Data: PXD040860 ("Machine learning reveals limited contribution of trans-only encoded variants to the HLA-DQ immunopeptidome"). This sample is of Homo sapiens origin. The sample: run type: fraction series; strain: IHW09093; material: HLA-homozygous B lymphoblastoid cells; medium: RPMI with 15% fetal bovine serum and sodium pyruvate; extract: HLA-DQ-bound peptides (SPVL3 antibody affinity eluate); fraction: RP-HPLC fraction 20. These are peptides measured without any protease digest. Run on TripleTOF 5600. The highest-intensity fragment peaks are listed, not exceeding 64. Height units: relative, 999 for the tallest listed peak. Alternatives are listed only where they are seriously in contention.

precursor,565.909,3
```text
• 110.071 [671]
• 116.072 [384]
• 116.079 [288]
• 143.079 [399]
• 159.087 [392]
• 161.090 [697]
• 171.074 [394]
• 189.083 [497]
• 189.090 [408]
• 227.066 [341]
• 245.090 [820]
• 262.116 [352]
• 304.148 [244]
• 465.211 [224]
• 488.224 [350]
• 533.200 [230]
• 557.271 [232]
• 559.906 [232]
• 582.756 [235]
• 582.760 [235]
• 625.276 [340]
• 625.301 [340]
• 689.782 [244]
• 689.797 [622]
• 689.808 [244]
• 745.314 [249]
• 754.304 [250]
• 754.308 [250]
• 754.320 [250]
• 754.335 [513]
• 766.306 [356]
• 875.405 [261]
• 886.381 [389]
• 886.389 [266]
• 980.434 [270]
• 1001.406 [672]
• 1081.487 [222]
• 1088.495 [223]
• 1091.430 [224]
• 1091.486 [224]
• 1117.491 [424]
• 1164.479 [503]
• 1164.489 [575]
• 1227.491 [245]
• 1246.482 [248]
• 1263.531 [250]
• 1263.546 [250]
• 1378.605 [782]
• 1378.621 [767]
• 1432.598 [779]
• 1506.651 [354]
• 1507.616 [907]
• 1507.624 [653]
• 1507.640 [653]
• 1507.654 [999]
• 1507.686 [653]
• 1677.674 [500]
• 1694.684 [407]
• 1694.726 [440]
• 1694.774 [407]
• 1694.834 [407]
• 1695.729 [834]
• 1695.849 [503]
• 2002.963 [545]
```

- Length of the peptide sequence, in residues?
  It contains 14 residues.

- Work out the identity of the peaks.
  262.116  y2+
886.389  y7+
1001.406  y8+
1164.489  y9+
582.756  y9++
1263.546  y10+
1378.605  y11+
689.797  y11++
1507.624  y12+
754.320  y12++
189.090  b2+
1246.482  y10-NH3+
745.314  y12-H2O++
171.074  b2-H2O+
161.090  a2+
559.906  p-H2O+++
488.224  internal-CRVE
110.071  immonium H

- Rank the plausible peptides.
  * STEDVYDCRVEHWG (high)

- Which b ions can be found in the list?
  b2.

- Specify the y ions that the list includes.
  y2, y7, y8, y9, y10, y11 and y12.

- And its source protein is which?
  HLA class II histocompatibility antigen, DR alpha chain (HLA-DRA, P01903), residues 181 to 194.

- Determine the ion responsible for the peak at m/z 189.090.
  m/z 189.090 represents b2+, namely the first 2 residues (ST), charge 1+.